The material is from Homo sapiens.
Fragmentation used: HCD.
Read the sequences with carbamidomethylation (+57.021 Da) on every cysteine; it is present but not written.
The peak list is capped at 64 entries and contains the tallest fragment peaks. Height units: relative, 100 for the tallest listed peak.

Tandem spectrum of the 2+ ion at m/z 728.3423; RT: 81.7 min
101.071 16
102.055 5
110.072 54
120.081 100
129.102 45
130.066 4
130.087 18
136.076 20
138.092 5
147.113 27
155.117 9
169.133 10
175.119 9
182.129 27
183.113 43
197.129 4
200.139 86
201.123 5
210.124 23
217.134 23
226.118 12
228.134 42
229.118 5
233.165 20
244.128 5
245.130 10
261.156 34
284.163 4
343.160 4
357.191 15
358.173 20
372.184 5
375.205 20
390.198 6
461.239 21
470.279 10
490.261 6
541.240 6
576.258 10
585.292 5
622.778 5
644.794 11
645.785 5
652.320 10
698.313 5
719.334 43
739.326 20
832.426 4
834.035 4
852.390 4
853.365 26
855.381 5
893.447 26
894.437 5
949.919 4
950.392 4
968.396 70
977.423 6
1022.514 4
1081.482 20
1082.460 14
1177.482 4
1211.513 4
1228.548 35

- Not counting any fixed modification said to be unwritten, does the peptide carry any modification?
  Yes - deamidation on N5.

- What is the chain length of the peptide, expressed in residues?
  Number of residues: 12.

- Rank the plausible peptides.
  * QVFLN(+0.98)NYDAENK - 95%

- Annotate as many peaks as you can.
  101.07 = a1; 102.06 = imm. E; 120.08 = imm. F; 129.10 = y1-H2O; 130.09 = y1-NH3; 136.08 = imm. Y; 147.11 = y1; 200.14 = a2; 201.12 = int(LN(+0.98)-CO); 210.12 = b2-H2O; 228.13 = b2; 229.12 = int(LN(+0.98)); 244.13 = y2-NH3; 261.16 = y2; 343.16 = int(LN(+0.98)N); 357.19 = b3-H2O; 358.17 = b3-NH3; 372.18 = y3-H2O; 375.21 = b3; 390.20 = y3; 461.24 = y4; 470.28 = b4-H2O; 541.24 = y9++; 576.26 = y5; 719.33 = parent-H2O++; 739.33 = y6; 853.37 = y7; 950.39 = y8-H2O; 968.40 = y8; 1081.48 = y9; 1211.51 = y10-NH3; 1228.55 = y10

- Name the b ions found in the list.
  b2 and b3.

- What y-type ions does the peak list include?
  y1, y2, y3, y4, y5, y6, y7, y8, y9 and y10.

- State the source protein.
  Myeloblastin (PRTN3, P24158), residues 104 to 115.